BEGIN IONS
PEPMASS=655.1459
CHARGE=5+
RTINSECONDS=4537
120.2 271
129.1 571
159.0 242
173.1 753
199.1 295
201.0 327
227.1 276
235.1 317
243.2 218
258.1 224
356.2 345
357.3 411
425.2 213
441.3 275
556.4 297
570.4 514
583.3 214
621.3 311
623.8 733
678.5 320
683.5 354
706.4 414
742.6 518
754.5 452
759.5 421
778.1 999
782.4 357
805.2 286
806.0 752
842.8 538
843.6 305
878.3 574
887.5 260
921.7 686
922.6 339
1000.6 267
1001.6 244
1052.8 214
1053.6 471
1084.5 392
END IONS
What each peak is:
887.5 y7
1000.6 y8 +L
742.6 y12^2
778.1 y13^2 +A
842.8 y14^2 +E
878.3 y15^2 +A
921.7 y16^2 +S
1052.8 y18^2 +DF
356.2 b3 +FAH
235.1 b4^2 +L
129.1 y1-H2O
441.3 a4
759.5 y6 or b13^2
120.2 Imm-F
Assignment: FAHLLNQSQEDFSAEAELLKLQEEVVRK
Estimated confidence: probable
Other candidates: n/a
Molecular formula: C145H231N39O47; Calculated monoisotopic mass: 3270.6885 Da; Explained intensity: 39%; Backbone bonds with an ion: 10 of 27; Protein match: IQ motif containing GTPase activating protein 3 (Iqgap3, B9EKT6); Position in protein: 858-885; Protein's organism: Mus musculus; Observed mass: 3270.693 Da; Residues whose order the peaks leave open: F1-H3, L5-E10, D11-F12, E17-K20, Q22-K28

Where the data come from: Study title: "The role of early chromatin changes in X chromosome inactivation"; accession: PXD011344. In terms of species, the sample is from Mus musculus. Conditions of this sample: strain: TX1072 female embryonic stem cell line or derived clone; material: embryonic stem cell nuclear extract; extract: anti-FLAG immunoprecipitation, on-bead digest. Cleaved with trypsin. Acquisition details: instrument Orbitrap Fusion, fragmentation HCD. The fragment scans are low resolution (about ±0.5 m/z).